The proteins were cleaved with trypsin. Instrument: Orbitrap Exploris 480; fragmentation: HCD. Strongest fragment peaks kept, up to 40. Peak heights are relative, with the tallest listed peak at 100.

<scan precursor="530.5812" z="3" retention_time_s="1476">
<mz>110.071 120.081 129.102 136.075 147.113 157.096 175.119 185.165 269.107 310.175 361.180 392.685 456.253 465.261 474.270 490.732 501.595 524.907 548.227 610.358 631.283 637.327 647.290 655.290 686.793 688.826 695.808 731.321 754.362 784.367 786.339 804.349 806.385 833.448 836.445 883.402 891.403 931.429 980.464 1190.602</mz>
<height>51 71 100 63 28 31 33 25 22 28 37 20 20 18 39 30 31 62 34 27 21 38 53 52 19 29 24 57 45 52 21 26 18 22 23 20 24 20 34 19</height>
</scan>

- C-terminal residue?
  Arginine (R)

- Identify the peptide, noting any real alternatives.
  KAESGWFHVEEDR, 99%

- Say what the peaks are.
  Imm-H: 110.071
Imm-F: 120.081
y1: 175.119
y6 2+: 392.685
precursor-NH3 3+: 524.907
y4: 548.227
y10 2+: 631.283
y5: 647.290
y11-H2O 2+: 686.793
y11 2+: 695.808
y12 2+: 731.321
y6: 784.367
b7: 806.385
y7: 931.429

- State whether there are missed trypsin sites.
  The number of missed sites is 1: after K1.

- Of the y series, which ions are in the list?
  y1, y4, y5, y6, y7, y10, y11 and y12.

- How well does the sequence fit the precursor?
  The error is -3.3 ppm relative to the theoretical m/z of 530.5829.